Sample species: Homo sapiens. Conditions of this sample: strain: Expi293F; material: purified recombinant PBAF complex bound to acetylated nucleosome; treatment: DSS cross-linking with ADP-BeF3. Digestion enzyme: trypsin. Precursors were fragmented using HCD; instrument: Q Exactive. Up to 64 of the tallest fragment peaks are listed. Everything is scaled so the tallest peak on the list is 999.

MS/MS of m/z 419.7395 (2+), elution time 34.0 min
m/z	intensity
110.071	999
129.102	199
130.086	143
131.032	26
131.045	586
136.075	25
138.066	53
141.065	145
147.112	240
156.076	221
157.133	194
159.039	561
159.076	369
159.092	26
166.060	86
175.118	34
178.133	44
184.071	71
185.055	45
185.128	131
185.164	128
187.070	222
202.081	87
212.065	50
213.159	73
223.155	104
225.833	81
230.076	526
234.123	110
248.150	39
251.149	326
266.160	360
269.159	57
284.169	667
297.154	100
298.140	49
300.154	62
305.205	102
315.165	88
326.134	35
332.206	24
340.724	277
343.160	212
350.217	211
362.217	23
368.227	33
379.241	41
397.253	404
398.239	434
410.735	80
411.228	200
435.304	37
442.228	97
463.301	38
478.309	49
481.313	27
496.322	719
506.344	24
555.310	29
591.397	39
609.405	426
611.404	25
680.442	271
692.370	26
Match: (carb)-DALVLHK, 90%
Theoretical neutral mass: 837.4709 Da
Precursor error: -7.6 ppm
Share of listed intensity explained: 77%
Cleavages seen: 6 of 6
Observed mass: 837.464 Da
Residues the ladder does not order: none
Fragment matches: immonium H 110.071 | y1-H2O 129.102 | y1-NH3 130.086 | a1 131.045 | y1 147.112 | int. AL-CO 157.133 | b1 159.039 | int. AL 185.128 | int. LV-CO 185.164 | a2 202.081 | b2-H2O 212.065 | int. LV 213.159 | int. LH-CO 223.155 | b2 230.076 | int. LH 251.149 | y2-H2O 266.160 | y2 284.169 | y5++ 305.205 | a3 315.165 | y6++ 340.724 | b3 343.160 | int. VLH 350.217 | y3-H2O 379.241 | y3 397.253 | parent-H2O++ 410.735 | parent-NH3++ 411.228 | b4 442.228 | int. LVLH 463.301 | y4-H2O 478.309 | y4 496.322 | b5 555.310 | y5 609.405 | y6 680.442 | b6 692.370